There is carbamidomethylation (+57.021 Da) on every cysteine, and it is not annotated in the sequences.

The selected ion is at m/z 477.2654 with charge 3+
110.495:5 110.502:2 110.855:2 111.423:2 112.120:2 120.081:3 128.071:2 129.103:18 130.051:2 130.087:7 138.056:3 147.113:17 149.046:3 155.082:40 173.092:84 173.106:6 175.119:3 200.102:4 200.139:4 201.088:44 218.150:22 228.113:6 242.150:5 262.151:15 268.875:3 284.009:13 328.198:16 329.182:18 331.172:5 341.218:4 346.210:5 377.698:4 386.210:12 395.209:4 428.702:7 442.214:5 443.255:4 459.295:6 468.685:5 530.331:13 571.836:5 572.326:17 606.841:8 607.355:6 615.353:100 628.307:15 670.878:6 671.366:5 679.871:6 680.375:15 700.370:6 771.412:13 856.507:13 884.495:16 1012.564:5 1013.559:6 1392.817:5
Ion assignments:
147.11 y1 +K
218.15 y2 +A
346.21 y3 +Q
459.30 y4 +I
530.33 y5 +A
571.84 y10^2+
615.35 y11^2+ +S
679.87 y12^2+ +E
201.09 b2 +AE
129.10 y1-H2O
130.09 y1-NH3
200.14 y2-H2O
328.20 y3-H2O
329.18 y3-NH3
606.84 y11-NH3^2+
671.37 y12-NH3^2+
377.70 b7-H2O^2+
442.21 b8-NH3^2+
173.09 a2
200.10 internal QA
242.15 internal LQ
331.17 internal SSR
Putative peptide: AESSRLQQAIQAK
Reliability: 0.99
Close rivals: n/a
Mods: none; Molecular formula: C59H104N20O21; Monoisotopic mass: 1428.7685 Da; Mass error: +4.1 ppm; Backbone bonds with an ion: 8 of 12; Protein: Ataxin-1 (ATXN1, P54253); Protein's organism: Homo sapiens; Residues the ladder does not order: S4-Q8

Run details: The sample was sourced from Homo sapiens. Protease used: trypsin. The method of fragmentation was HCD.